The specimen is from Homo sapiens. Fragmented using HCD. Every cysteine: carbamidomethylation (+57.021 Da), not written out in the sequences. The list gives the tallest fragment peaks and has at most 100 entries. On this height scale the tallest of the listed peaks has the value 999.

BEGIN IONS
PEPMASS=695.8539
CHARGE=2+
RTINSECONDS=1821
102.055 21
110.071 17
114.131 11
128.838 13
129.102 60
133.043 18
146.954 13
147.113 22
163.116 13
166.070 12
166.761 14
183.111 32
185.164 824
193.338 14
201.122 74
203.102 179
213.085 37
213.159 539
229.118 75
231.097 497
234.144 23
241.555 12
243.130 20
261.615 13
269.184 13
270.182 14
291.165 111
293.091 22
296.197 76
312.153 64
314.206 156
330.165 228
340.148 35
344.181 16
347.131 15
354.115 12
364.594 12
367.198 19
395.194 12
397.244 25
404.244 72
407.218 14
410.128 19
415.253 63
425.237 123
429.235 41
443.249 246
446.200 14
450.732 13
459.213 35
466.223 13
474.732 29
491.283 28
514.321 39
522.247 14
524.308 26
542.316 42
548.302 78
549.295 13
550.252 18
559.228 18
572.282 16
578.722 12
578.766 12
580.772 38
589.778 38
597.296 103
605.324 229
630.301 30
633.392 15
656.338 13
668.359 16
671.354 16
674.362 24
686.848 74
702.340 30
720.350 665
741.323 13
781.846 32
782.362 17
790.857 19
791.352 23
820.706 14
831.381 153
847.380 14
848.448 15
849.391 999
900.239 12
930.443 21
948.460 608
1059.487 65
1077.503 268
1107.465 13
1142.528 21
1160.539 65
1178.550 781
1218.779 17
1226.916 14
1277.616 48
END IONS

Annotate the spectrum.
147.113 → y_1
234.144 → y_2
291.165 → y_3
491.283 → y_5
548.302 → y_6
605.324 → y_7
720.350 → y_8
849.391 → y_9
948.460 → y_10
474.732 → y_10^2
1077.503 → y_11
1178.550 → y_12
589.778 → y_12^2
1277.616 → y_13
213.159 → b_2
314.206 → b_3
443.249 → b_4
542.316 → b_5
671.354 → b_6
129.102 → y_1-18
702.340 → y_8-18
831.381 → y_9-18
930.443 → y_10-18
466.223 → y_10-17^2
1059.487 → y_11-18
1160.539 → y_12-18
580.772 → y_12-18^2
630.301 → y_13-18^2
296.197 → b_3-18
425.237 → b_4-18
524.308 → b_5-18
185.164 → a_2
415.253 → a_4
514.321 → a_5
686.848 → p-18^2
183.111 → int(VT-18)
201.122 → int(VT)
203.102 → int(TE-28)
213.085 → int(TE-18)
229.118 → int(EV)
231.097 → int(TE)
312.153 → int(VTE-18)
330.165 → int(VTE)
429.235 → int(VTEV)
102.055 → imm E

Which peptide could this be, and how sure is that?
LVTEVEN(+0.98)GGSLGSK
Estimated confidence: 99%